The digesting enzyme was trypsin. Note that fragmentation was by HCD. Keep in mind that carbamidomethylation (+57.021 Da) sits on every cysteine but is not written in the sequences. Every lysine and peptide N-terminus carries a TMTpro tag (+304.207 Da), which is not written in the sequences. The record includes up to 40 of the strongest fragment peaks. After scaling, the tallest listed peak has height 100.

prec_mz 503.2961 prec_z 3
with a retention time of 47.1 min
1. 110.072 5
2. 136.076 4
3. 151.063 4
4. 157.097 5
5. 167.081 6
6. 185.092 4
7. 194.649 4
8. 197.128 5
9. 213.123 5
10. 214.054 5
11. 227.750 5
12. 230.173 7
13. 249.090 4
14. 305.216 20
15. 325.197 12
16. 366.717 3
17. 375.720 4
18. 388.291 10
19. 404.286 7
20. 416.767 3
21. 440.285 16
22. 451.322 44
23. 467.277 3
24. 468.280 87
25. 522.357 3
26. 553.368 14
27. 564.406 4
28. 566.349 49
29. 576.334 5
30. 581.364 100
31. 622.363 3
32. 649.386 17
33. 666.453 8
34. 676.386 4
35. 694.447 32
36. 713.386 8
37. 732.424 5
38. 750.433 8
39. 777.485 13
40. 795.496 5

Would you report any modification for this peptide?
Yes: oxidation on M5.

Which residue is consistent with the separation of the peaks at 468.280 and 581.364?
Peak-to-peak difference 113.084; matches leucine or isoleucine (L/I), residue mass 113.084.

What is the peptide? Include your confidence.
1. YLLTM(ox)DK, near certain

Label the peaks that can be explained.
136.08 (imm. Y), 249.09 (int. TM(ox)), 305.22 (intact tag), 440.29 (a1), 451.32 (y1), 468.28 (b1), 553.37 (a2), 566.35 (y2), 581.36 (b2), 649.39 (y3-CH4SO), 666.45 (a3), 694.45 (b3), 713.39 (y3), 750.43 (y4-CH4SO), 777.49 (b4-H2O), 795.50 (b4)

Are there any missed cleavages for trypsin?
Missed cleavages: none.

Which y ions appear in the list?
y1, y2 and y3.

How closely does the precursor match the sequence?
The mass error is +3.4 ppm, as the calculated m/z is 503.2944.

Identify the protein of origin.
SUMO-activating enzyme subunit 2 (UBA2, Q9UBT2), residues 265 to 271.